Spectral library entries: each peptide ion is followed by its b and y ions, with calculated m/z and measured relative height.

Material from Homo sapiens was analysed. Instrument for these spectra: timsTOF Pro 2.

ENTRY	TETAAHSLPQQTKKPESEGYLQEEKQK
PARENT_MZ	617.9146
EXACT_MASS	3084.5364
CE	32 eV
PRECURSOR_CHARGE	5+
mz,height,assignment
403.266,90,y3
406.201,28,b8 2+
451.751,91,y7 2+
474.219,53,b5
532.309,59,y4
626.314,100,y10 2+
661.352,52,y5
698.310,55,b7
761.405,73,b14 2+
782.878,67,y13 2+
789.410,85,y6
811.394,67,b8
846.926,72,y14 2+
874.452,17,b16 2+
902.494,18,y7
908.447,67,b9
910.973,87,y15 2+
961.497,74,y16 2+
1036.506,51,b10
1065.557,34,y8
1089.556,29,y18 2+
1092.532,80,b20 2+
1122.579,35,y9
1238.140,41,y21 2+

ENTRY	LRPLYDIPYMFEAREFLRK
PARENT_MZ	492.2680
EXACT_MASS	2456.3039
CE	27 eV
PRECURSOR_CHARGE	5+
mz,height,assignment
480.329,100,b4
663.853,77,y10 2+
692.409,49,y5
745.385,84,y11 2+
758.420,75,b6
871.504,80,b7

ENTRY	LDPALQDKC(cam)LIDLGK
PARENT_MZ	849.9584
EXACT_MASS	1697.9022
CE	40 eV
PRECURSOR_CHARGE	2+
mz,height,assignment
317.218,81,y3
432.245,75,y4
510.292,100,b5
545.329,25,y5
638.351,75,b6
881.473,67,b8
946.539,79,y8
1189.625,94,y10
1267.672,64,b11
1302.709,43,y11
1373.746,12,y12

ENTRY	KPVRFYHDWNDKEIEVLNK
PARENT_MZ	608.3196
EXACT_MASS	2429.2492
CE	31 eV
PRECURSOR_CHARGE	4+
mz,height,assignment
374.240,84,y3
422.742,54,y7 2+
464.761,100,b7 2+
473.308,35,y4
486.790,84,y8 2+
522.275,59,b8 2+
601.325,84,y10 2+
602.351,71,y5
672.336,68,b10 2+
694.364,86,y11 2+
715.435,20,y6
729.849,24,b11 2+
751.878,48,y12 2+
793.897,59,b12 2+
820.407,72,y13 2+
844.477,39,y7
858.418,64,b13 2+
979.481,67,b15 2+
1029.016,61,b16 2+
1043.542,54,b8
1087.599,29,y9

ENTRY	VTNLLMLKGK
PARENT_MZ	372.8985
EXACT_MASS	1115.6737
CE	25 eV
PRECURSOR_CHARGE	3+
mz,height,assignment
204.134,46,y2
332.229,58,y3
345.223,56,y6 2+
445.313,61,y4
576.354,81,y5
689.438,100,y6
802.522,21,y7
916.565,42,y8

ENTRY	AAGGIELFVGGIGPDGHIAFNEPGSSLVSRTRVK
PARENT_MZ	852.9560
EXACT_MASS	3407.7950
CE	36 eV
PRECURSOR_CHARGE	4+
mz,height,assignment
257.124,79,b4
370.208,98,b5
499.251,99,b6
612.335,71,b7
759.404,79,b8
765.423,61,y14 2+
838.958,80,y15 2+
858.472,47,b9
874.476,100,y16 2+
972.515,67,b11
1028.058,67,y19 2+
1139.069,75,b24 2+
1162.609,94,y22 2+
1276.172,60,y25 2+
1325.707,69,y26 2+
1399.241,45,y27 2+

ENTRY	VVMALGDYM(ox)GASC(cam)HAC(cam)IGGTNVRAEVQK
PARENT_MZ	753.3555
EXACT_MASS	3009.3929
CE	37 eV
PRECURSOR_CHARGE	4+
mz,height,assignment
330.185,74,b3
401.222,85,b4
514.306,97,b5
574.320,47,y5
820.420,74,y15 2+
943.532,100,y8
943.952,50,y17 2+
979.470,72,y18 2+
1007.981,36,y19 2+
1081.499,33,y20 2+
1101.601,36,y10
1124.511,37,b11
1158.623,59,y11
1163.030,88,y21 2+
1220.544,58,y22 2+
1249.054,26,y23 2+
1271.707,35,y12
1431.737,57,y13

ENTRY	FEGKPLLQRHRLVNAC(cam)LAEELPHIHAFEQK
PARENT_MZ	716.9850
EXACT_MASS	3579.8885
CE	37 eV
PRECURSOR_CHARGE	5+
mz,height,assignment
275.171,24,y2
277.118,35,b2
334.140,24,b3
380.193,34,y6 2+
404.214,22,y3
462.235,15,b4
505.264,32,y8 2+
551.282,19,y4
553.791,62,y9 2+
559.287,48,b5
610.333,27,y10 2+
622.320,16,y5
672.372,12,b6
674.854,24,y11 2+
738.433,23,b12 2+
739.375,34,y12 2+
759.378,100,y6
774.894,49,y13 2+
785.456,17,b7
831.436,19,y14 2+
844.989,22,b14 2+
872.462,38,y7
911.451,30,y15 2+
913.514,21,b8
946.970,19,y16 2+
960.523,3,b16 2+
1009.521,27,y8
1017.065,15,b17 2+
1052.583,18,b18 2+
1106.574,19,y9
1117.105,31,b19 2+
1181.626,34,b20 2+
1219.658,5,y10
1238.168,22,b21 2+
1355.224,18,b23 2+
1477.743,18,y12

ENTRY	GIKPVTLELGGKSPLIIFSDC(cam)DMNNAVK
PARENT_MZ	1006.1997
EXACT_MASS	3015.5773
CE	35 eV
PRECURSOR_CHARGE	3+
mz,height,assignment
299.208,55,b3
640.882,52,b13 2+
676.345,35,y6
802.493,56,b16 2+
859.035,98,b17 2+
1004.995,100,y18 2+
1008.609,35,b10
1033.506,40,y19 2+
1153.461,29,y10
1236.647,43,b23 2+
1261.635,45,y23 2+
1300.530,33,y11
1359.696,53,y25 2+
1413.614,17,y12

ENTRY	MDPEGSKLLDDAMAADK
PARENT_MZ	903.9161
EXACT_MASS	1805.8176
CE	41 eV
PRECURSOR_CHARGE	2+
mz,height,assignment
333.177,87,y3
404.214,87,y4
606.292,100,y6
617.224,56,b6
721.319,90,y7
745.319,55,b7
836.345,44,y8
858.403,39,b8
971.487,71,b9
1062.514,31,y10
1086.514,25,b10
1201.541,17,b11
1272.578,47,b12
1334.662,52,y13

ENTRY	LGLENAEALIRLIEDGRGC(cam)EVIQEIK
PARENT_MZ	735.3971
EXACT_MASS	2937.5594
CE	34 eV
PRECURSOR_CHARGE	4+
mz,height,assignment
260.197,32,y2
284.197,33,b3
389.239,37,y3
413.239,39,b4
517.298,32,y4
527.282,29,b5
590.838,46,b11 2+
598.320,22,b6
644.838,100,y11 2+
647.380,22,b12 2+
702.351,33,y12 2+
703.922,14,b13 2+
727.362,30,b7
729.451,35,y6
766.872,41,y13 2+
798.399,17,b8
823.414,25,y14 2+
825.957,23,b15 2+
854.467,27,b16 2+
858.493,63,y7
879.956,33,y15 2+
911.483,21,b9
1024.567,21,b10
1071.091,28,y18 2+
1075.545,22,y9
1155.099,22,b21 2+
1211.642,19,b22 2+
1275.671,18,b23 2+
1340.192,37,b24 2+

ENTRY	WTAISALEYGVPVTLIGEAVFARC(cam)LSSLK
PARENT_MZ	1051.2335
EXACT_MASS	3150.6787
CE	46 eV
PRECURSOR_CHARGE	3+
mz,height,assignment
288.134,84,b2
359.171,100,b3
472.255,45,b4
559.287,79,b5
630.325,87,b6
743.409,56,b7
872.451,45,b8
981.048,63,y18 2+
1030.582,66,y19 2+
1035.515,60,b9
1059.093,61,y20 2+
1140.625,93,y21 2+
1180.651,32,y10
1191.604,93,b11
1205.146,48,y22 2+
1261.688,87,y23 2+
1340.723,79,y25 2+
1380.730,56,y12
1432.783,70,y27 2+